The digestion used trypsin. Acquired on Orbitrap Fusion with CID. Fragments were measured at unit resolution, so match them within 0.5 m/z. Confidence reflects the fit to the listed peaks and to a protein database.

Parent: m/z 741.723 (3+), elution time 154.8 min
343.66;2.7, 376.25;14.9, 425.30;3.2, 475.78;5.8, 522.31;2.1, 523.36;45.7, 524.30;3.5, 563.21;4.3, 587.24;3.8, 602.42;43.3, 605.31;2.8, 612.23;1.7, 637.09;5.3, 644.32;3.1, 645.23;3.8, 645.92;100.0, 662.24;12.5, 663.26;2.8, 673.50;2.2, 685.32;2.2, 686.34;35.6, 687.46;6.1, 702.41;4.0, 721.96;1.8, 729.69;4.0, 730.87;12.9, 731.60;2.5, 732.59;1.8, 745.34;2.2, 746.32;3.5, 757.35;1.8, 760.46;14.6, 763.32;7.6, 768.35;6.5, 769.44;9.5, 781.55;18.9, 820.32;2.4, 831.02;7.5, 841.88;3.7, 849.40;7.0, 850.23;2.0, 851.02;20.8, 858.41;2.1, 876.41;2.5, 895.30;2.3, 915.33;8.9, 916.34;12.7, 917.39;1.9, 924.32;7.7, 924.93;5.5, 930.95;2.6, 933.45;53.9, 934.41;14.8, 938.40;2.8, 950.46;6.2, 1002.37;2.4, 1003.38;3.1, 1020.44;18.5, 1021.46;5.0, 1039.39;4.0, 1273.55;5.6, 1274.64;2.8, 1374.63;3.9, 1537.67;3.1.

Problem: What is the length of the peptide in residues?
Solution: 18 residues long.

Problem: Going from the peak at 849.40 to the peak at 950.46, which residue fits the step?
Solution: The interval measures 101.06 and matches threonine (T), residue mass 101.05.

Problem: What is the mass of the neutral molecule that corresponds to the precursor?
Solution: With 1.00728 as the proton mass, (m/z − 1.00728) × 3 = 2222.147 Da.

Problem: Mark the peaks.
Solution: [(376.25, "y1"), (523.36, "y2"), (686.34, "y3"), (343.66, "y3++"), (849.40, "y4"), (425.30, "y4++"), (950.46, "y5"), (475.78, "y5++"), (602.42, "y8++"), (645.92, "y9++"), (702.41, "y10++"), (730.87, "y11++"), (781.55, "y12++"), (831.02, "y13++"), (930.95, "y15++"), (563.21, "b5"), (662.24, "b6"), (763.32, "b7"), (820.32, "b8"), (933.45, "b9"), (1020.44, "b10"), (1273.55, "b13"), (1374.63, "b14"), (1537.67, "b15"), (769.44, "b15++"), (851.02, "b16++"), (924.32, "b17++"), (644.32, "b6-H2O"), (645.23, "b6-NH3"), (745.34, "b7-H2O"), (746.32, "b7-NH3"), (916.34, "b9-NH3"), (1003.38, "b10-NH3"), (760.46, "b15-H2O++"), (841.88, "b16-H2O++"), (915.33, "b17-H2O++ or b9-H2O"), (524.30, "y2 13C"), (663.26, "b6 13C"), (687.46, "y3 13C"), (850.23, "y4 13C"), (917.39, "b9-NH3 13C"), (934.41, "b9 13C"), (1021.46, "b10 13C"), (1274.64, "b13 13C")]

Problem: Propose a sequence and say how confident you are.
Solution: NTFAEVTGLSPGVTYYFK(tmt) [near certain]

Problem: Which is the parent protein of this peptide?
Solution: Fibronectin (FN1, P02751), residues 959 to 976.